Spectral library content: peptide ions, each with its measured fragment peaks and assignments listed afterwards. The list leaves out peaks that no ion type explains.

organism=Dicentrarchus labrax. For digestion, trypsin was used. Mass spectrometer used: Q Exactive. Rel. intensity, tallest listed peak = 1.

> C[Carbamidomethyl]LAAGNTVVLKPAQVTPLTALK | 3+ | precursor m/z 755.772
> 183.113,0.14 [int TV-H2O]
> 185.165,0.14 [int VL-CO]
> 199.109,0.04 [int TP]
> 200.139,0.07 [int QV-CO]
> 201.124,0.06 [int TV]
> 213.160,0.15 [int VL]
> 228.134,0.08 [int QV]
> 242.186,0.07 [y2-H2O]
> 246.127,1.00 [a2]
> 260.196,0.07 [y2]
> 274.122,0.46 [b2]
> 297.155,0.11 [int PAQ]
> 300.191,0.05 [int TVV]
> 345.159,0.57 [b3]
> 372.187,0.04 [int GNTV]
> 432.281,0.10 [y4]
> 642.417,0.29 [y6]
> 670.298,0.04 [b7-H2O]
> 743.466,0.05 [y7]
> 842.532,0.06 [y8]
> 961.078,0.10 [y19 2+]
> 996.599,0.05 [y20 2+]
> 997.098,0.09 [y20 2+ isotope]
> 1138.683,0.66 [y11]
> 1266.781,0.16 [y12]
> 1379.862,0.11 [y13]
> 1478.922,0.08 [y14]
How sure: 99%

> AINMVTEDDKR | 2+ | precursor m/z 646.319
> 157.133,1.00 [a2]
> 175.119,0.61 [y1]
> 299.170,0.43 [b3]
> 303.214,0.61 [y2]
> 418.240,0.39 [y3]
> 763.353,0.55 [y6]
> 862.419,0.55 [y7]
How sure: 99%

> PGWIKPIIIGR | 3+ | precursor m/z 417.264
> 127.087,0.12 [a2]
> 155.081,0.21 [b2]
> 158.092,0.07 [y1-NH3]
> 159.092,0.56 [imm(W)]
> 175.119,0.26 [y1]
> 183.149,0.32 [int PI-CO]
> 199.181,0.07 [int II-CO]
> 211.144,0.20 [int PI]
> 215.114,0.09 [y2-NH3]
> 216.113,0.14 [int GW-CO]
> 227.175,0.08 [int II]
> 232.141,0.16 [y2]
> 242.187,0.09 [int IK]
> 244.108,0.42 [int GW]
> 324.228,0.10 [int PII]
> 328.197,0.12 [y3-NH3]
> 334.726,0.11 [y6 2+]
> 340.200,0.09 [b6 2+]
> 341.161,0.57 [b3]
> 345.225,0.53 [y3]
> 426.250,0.17 [a4]
> 452.324,0.08 [int IKPI]
> 454.246,0.12 [b4]
> 458.309,0.86 [y4]
> 571.392,0.30 [y5]
> 576.866,0.13 [y10 2+]
> 668.445,1.00 [y6]
> 796.539,0.12 [y7]
How sure: 99%